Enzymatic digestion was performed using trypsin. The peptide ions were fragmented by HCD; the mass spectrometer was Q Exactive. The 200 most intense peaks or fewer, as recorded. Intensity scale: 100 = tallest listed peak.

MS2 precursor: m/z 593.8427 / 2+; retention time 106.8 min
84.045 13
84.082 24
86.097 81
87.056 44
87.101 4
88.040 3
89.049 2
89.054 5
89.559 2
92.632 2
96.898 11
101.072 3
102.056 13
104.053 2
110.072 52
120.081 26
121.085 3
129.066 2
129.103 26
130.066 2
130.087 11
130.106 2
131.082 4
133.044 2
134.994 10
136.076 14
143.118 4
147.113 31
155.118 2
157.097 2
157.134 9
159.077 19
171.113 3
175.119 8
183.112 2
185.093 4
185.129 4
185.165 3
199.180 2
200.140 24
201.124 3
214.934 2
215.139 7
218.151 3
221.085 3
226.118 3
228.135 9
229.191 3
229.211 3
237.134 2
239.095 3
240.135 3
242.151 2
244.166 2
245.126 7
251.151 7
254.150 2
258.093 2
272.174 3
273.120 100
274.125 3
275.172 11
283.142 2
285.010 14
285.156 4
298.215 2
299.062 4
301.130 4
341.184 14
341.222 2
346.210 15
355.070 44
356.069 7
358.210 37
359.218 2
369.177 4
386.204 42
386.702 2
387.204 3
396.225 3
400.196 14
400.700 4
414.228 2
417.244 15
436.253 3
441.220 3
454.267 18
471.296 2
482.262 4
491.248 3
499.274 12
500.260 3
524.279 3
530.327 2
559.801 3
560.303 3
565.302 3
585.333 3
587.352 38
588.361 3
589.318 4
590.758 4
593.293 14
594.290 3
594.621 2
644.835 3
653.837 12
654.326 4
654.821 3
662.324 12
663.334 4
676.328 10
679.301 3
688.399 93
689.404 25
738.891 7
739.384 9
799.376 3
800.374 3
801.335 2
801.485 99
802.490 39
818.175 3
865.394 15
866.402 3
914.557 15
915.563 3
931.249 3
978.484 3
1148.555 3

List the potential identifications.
{"TGNIITGLAAGAK": "99%"}

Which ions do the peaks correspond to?
84.082 imm(K-17) | 86.097 imm(L/I) | 87.056 imm(N) | 87.101 imm(L/I) iso1 | 101.072 internal AG-28 | 129.066 internal AG | 129.103 y1-18 | 130.087 y1-17 | 130.106 y1-18 iso1 | 131.082 a2 | 143.118 internal GL-28 | 147.113 y1 | 157.134 internal LA-28 | 159.077 b2 | 171.113 internal GL | 185.129 internal LA | 200.140 y2-18 | 201.124 y2-17 | 215.139 internal IT | 218.151 y2 | 228.135 internal NI | 242.151 internal GLA | 245.126 a3 | 273.120 b3 | 274.125 b3 iso1 | 275.172 y3 | 285.156 internal GNI | 341.222 internal NII | 346.210 y4 | 358.210 a4 | 369.177 b4-17 | 386.204 b4 | 387.204 b4 iso1 | 417.244 y5 | 482.262 b5-17 | 530.327 y6 | 585.333 parent-17(2+) | 587.352 y7 | 688.399 y8 | 689.404 y8 iso1 | 801.485 y9 | 802.490 y9 iso1

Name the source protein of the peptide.
Carbamoyl-phosphate synthase [ammonia], mitochondrial (Cps1, Q8C196), residues 295 to 307.

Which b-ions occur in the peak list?
b2, b3 and b4.

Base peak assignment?
Assignment for m/z 273.120: b3, i.e. the first 3 residues (TGN), charge 1+.

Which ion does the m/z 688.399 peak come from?
The peak at m/z 688.399 belongs to y8, i.e. the last 8 residues (TGLAAGAK), charge 1+.